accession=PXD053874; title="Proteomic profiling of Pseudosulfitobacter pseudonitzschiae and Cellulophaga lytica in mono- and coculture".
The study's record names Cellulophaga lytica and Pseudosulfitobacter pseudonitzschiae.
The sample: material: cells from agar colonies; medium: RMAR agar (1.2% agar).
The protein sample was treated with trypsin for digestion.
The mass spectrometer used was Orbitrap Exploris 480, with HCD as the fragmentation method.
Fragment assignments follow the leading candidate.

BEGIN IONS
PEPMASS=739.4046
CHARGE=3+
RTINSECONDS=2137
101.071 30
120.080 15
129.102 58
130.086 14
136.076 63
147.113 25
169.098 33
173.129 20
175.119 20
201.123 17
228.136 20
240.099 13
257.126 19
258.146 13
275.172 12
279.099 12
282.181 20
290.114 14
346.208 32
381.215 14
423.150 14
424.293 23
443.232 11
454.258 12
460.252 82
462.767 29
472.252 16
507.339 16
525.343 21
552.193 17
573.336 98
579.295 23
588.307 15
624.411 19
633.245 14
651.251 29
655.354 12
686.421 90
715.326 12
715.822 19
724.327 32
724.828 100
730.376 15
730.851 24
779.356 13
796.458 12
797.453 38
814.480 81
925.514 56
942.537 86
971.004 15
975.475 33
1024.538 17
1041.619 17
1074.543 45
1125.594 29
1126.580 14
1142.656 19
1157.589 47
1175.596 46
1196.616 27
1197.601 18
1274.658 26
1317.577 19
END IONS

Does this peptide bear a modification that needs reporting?
None.

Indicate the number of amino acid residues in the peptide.
Peptide length = 20 residues.

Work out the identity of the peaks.
* 147.113 = y1 +K
* 275.172 = y2 +Q
* 346.208 = y3 +A
* 460.252 = y4 +N
* 573.336 = y5 +L
* 686.421 = y6 +I
* 814.480 = y7 +Q
* 942.537 = y8 +Q
* 1041.619 = y9 +V
* 1142.656 = y10 +T
* 423.150 = b4
* 552.193 = b5 +E
* 779.356 = b7 +VK
* 975.475 = b9 +PV
* 1074.543 = b10 +V
* 1175.596 = b11 +T
* 588.307 = b11²⁺
* 1274.658 = b12 +V
* 129.102 = y1-H2O
* 130.086 = y1-NH3
* 258.146 = y2-NH3
* 443.232 = y4-NH3
* 797.453 = y7-NH3
* 925.514 = y8-NH3
* 290.114 = b3-H2O
* 633.245 = b6-H2O
* 1157.589 = b11-H2O
* 579.295 = b11-H2O²⁺
* 173.129 = int. VT-CO
* 201.123 = int. VT
* 228.136 = int. VQ
* 257.126 = int. QQ
* 279.099 = int. YD
* 424.293 = int. VKPV
* 101.071 = Q immonium
* 136.076 = Y immonium

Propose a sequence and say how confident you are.
1) GSYDEVKPVVTVQQILNAQK (very high, 99%)